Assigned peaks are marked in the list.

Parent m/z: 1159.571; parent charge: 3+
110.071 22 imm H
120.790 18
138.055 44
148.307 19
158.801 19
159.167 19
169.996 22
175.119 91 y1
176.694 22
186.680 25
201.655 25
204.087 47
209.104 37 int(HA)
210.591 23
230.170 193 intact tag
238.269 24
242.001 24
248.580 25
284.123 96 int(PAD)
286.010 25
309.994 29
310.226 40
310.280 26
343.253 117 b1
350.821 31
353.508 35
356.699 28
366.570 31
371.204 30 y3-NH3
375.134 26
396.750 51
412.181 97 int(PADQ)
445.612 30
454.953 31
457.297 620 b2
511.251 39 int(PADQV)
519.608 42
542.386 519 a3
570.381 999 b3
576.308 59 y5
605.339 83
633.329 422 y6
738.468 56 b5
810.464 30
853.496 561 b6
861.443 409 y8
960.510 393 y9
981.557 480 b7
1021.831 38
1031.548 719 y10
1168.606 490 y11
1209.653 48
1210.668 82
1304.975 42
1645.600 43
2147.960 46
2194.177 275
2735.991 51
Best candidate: [TMT6plex]-LNIPADQVELSM[Oxidation]GM[Oxidation]SADFQHAVEVGSTNVR - strong
Chemical formula: C144[13C]4H239N40[15N]O51S2 | Theoretical neutral mass: 3475.6915 Da | Bonds covered: 13 of 29 | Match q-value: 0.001 | Protein's organism: Homo sapiens | Precursor neutral mass: 3475.691 Da

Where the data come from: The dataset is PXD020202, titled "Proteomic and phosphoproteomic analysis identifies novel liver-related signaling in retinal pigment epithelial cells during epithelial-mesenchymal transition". The sample analysed here came from Homo sapiens. Experimental condition: strain: hiPSC-derived retinal pigment epithelium (from IMR-90 fibroblast iPSCs); material: cells. Protein digestion was performed with trypsin. MS/MS acquired on Q Exactive. Fragments with a clear isotope pattern were recalculated as singly charged ions.